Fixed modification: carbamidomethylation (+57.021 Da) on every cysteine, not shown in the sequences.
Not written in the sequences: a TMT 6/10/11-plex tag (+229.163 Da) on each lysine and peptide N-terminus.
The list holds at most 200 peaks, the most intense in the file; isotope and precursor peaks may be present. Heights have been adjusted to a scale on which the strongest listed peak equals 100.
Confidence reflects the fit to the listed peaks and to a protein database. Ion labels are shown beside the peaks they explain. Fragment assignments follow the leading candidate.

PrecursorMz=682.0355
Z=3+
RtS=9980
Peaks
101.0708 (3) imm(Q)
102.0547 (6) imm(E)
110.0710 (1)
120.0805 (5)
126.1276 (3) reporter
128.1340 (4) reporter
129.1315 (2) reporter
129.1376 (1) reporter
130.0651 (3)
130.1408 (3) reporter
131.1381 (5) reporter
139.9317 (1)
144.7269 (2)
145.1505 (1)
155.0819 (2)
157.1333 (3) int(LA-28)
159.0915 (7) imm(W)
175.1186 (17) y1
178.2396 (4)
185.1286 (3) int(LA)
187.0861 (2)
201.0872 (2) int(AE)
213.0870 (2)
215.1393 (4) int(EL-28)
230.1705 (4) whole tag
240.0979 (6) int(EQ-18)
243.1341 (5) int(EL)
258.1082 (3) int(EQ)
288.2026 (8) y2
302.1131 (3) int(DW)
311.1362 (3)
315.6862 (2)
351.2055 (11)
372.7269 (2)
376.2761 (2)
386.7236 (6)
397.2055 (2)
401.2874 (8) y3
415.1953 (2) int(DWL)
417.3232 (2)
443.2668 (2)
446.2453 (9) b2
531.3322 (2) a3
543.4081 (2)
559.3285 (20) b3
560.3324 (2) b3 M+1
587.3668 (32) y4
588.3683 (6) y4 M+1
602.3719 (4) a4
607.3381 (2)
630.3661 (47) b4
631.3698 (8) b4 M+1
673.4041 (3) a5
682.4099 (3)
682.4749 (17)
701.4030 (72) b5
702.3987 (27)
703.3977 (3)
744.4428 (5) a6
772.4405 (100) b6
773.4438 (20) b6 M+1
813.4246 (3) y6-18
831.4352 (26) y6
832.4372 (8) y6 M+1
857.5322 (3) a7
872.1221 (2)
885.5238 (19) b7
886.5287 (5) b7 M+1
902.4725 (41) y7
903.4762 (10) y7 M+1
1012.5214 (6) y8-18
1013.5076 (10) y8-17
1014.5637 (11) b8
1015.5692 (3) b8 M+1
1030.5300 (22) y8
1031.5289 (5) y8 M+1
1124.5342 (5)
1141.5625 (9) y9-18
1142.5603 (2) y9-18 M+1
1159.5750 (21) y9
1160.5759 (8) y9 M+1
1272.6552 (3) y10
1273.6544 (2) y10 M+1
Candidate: SELAAALEQAEDWLLR
Reliability: very high
Chemical formula: C88[13C]4H147N22[15N]O29 | Calculated mass: 2043.0840 Da | Error: +0.3 ppm | Bonds covered: 13 of 15 | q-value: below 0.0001 | Protein: C2 domain-containing protein (DYSF, A0ABI7XT33) | Order not shown by the fragments: S1-E2, E11-D12

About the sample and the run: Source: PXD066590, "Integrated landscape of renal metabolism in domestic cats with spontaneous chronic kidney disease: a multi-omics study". The sample comes from Felis catus. Digested with trypsin. Instrument used: Orbitrap Fusion Lumos.